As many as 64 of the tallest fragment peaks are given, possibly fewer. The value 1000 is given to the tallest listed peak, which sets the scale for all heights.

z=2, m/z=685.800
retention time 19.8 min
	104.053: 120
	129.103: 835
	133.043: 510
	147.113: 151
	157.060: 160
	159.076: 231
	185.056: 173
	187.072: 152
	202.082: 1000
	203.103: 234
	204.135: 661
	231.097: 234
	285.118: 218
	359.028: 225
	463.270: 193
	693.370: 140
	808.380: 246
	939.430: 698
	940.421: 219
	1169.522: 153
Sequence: SNTEMDTEMKGK (prob. 99%)
Molecular formula: C53H91N15O23S2
Matched intensity: 77%
Backbone bonds with an ion: 7 of 11
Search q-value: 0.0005
Precursor neutral mass: 1369.585 Da
Order not fixed by the main ion series: S1-N2, T3-E4, T7-E8, M9-K10
Peak assignments: 104.053: M immonium, 129.103: y1-H2O, 147.113: y1, 185.056: b2-NH3, 202.082: b2, 203.103: int. TE-CO, 204.135: y2, 231.097: int. TE, 285.118: b3-H2O, 463.270: y4, 693.370: y6, 808.380: y7, 939.430: y8, 1169.522: y10

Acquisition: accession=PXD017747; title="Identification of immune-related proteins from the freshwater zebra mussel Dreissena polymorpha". Sample origin: Dreissena polymorpha. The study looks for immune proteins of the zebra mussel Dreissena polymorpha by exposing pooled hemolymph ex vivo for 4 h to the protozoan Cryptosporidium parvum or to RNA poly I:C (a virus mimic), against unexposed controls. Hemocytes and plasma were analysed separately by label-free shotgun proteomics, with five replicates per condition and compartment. For digestion, trypsin was used. Spectra from Q Exactive HF.